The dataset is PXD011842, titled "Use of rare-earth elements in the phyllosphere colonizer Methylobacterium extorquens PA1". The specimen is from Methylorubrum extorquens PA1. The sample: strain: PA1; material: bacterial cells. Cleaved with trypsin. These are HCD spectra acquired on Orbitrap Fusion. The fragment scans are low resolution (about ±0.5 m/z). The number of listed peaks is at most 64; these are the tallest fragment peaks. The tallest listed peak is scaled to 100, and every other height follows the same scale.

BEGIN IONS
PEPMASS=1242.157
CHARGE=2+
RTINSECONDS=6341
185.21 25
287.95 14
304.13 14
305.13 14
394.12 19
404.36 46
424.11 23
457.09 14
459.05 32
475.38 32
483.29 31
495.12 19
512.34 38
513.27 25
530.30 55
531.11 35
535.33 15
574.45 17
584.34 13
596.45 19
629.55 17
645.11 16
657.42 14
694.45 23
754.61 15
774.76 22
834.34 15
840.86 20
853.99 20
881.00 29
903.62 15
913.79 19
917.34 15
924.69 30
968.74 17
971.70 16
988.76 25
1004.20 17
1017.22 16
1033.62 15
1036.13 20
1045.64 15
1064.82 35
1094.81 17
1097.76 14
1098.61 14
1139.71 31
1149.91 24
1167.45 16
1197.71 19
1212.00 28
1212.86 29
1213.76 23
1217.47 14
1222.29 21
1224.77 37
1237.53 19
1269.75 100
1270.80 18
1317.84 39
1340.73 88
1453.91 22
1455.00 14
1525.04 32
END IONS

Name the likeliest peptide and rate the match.
  SSNTSAPSLNALAGPLVESLVADAAK	near certain, 99%

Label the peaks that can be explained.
{"404.36": "y_4", "475.38": "y_5", "530.30": "b_6-H2O", "574.45": "y_6", "774.76": "y_8", "903.62": "y_9", "968.74": "y_20^2+", "1004.20": "y_21^2+", "1097.76": "y_11-H2O", "1197.71": "b_13-NH3", "1212.86": "y_12", "1213.76": "y_12 13C", "1269.75": "y_13", "1270.80": "y_13 13C", "1340.73": "y_14", "1453.91": "y_15", "1455.00": "y_15 13C", "1525.04": "y_16"}

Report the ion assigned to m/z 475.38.
Peak m/z 475.38 -> y_5: the last 5 residues (ADAAK), charge 1+.

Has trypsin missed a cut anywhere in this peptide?
None.

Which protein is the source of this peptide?
Methenyltetrahydromethanopterin cyclohydrolase (mch, A0A1P8QVI0), residues 2 to 27.

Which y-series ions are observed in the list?
y4, y5, y6, y8, y9, y12, y13, y14, y15, y16, y20 and y21.